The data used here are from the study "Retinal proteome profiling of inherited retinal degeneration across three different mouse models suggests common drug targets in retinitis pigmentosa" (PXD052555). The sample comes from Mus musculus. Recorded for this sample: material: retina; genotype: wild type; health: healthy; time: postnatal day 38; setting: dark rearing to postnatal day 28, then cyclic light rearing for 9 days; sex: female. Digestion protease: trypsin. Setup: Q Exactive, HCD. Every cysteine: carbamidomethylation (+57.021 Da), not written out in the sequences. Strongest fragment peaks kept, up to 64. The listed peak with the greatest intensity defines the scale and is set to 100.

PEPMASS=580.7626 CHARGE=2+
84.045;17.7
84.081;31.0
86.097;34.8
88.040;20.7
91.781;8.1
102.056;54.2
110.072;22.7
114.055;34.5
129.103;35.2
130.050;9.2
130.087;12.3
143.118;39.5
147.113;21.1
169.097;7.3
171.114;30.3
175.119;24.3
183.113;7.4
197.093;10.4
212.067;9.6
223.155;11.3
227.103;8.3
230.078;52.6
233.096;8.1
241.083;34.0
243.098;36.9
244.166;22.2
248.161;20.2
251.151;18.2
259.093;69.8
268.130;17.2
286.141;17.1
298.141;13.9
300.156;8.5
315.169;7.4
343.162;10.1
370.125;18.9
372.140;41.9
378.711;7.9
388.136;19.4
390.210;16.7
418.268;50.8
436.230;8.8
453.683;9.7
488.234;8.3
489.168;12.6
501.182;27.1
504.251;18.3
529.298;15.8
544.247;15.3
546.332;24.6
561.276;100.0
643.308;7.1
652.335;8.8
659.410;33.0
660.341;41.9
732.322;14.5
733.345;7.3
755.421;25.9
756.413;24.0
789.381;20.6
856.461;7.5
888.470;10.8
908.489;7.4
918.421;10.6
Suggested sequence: (+42.01)-AEEEVGNSQR 0.99
Mods: acetylation on the N-terminus | Theoretical neutral mass: 1159.5105 Da | Precursor mass error: +0.1 ppm | Cleavages seen: 8 of 9 | Species: Mus musculus | Precursor neutral mass: 1159.511 Da
Ions assigned:
84.045;17.7 [immonium E-H2O]
84.081;31.0 [?]
86.097;34.8 [?]
88.040;20.7 [?]
91.781;8.1 [?]
102.056;54.2 [immonium E]
110.072;22.7 [?]
114.055;34.5 [b1]
129.103;35.2 [?]
130.050;9.2 [?]
130.087;12.3 [?]
143.118;39.5 [?]
147.113;21.1 [?]
169.097;7.3 [?]
171.114;30.3 [?]
175.119;24.3 [y1]
183.113;7.4 [?]
197.093;10.4 [?]
212.067;9.6 [?]
223.155;11.3 [?]
227.103;8.3 [?]
230.078;52.6 [?]
233.096;8.1 [?]
241.083;34.0 [?]
243.098;36.9 [b2]
244.166;22.2 [?]
248.161;20.2 [?]
251.151;18.2 [?]
259.093;69.8 [?]
268.130;17.2 [EVG-H2O internal]
286.141;17.1 [EVG internal]
298.141;13.9 [?]
300.156;8.5 [?]
315.169;7.4 [?]
343.162;10.1 [?]
370.125;18.9 [EEE-H2O internal]
372.140;41.9 [b3]
378.711;7.9 [?]
388.136;19.4 [EEE internal]
390.210;16.7 [y3]
418.268;50.8 [?]
436.230;8.8 [?]
453.683;9.7 [?]
488.234;8.3 [?]
489.168;12.6 [?]
501.182;27.1 [b4]
504.251;18.3 [y4]
529.298;15.8 [?]
544.247;15.3 [y5-NH3]
546.332;24.6 [?]
561.276;100.0 [y5]
643.308;7.1 [y6-NH3]
652.335;8.8 [?]
659.410;33.0 [?]
660.341;41.9 [y6]
732.322;14.5 [?]
733.345;7.3 [?]
755.421;25.9 [?]
756.413;24.0 [?]
789.381;20.6 [y7]
856.461;7.5 [?]
888.470;10.8 [?]
908.489;7.4 [?]
918.421;10.6 [y8]